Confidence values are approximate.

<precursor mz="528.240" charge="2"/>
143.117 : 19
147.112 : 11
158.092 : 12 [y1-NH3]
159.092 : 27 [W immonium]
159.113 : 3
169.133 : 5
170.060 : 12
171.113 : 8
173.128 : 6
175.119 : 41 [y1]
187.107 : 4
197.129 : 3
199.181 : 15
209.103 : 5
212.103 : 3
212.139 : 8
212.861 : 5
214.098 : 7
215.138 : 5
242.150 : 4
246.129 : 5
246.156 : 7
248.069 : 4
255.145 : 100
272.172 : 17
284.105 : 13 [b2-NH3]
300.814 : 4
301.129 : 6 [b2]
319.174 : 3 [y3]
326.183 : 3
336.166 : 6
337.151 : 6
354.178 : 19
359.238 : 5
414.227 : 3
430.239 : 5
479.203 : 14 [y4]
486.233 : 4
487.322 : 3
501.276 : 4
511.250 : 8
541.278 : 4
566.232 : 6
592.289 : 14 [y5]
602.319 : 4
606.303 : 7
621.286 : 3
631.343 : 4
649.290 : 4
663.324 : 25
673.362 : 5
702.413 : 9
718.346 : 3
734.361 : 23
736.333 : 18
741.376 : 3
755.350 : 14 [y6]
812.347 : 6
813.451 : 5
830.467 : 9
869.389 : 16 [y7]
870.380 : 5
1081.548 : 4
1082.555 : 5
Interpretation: WNYLC(+57.02)SGR
Certainty: 0.99
Calculated mass: 1054.4654 Da | Matched intensity: 25% | Protein match: Solute carrier organic anion transporter family member 2A1 (Slco2a1, Q00910) | Location: 583-590 | Measured neutral mass: 1054.465 Da | Stretches of unproven order: S6-G7
Probable co-eluting peptide: AHNQDLGLAGSC(+57.02)LAR, 3+, precursor 528.26. Ions: 209.103 -> b2, 246.156 -> y2, 359.238 -> y3, 566.232 -> b5, 606.303 -> y5, 663.324 -> y6, 734.361 -> y7, 736.333 -> b7

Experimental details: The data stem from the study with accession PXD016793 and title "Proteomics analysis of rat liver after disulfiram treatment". The analysed material came from Rattus norvegicus. Sample conditions: strain: Sprague-Dawley; material: liver; treatment: disulfiram; dose: 100 mg/kg body weight; medium: standard diet; time: 12 weeks. The protease here was trypsin. Acquired on Q Exactive with HCD.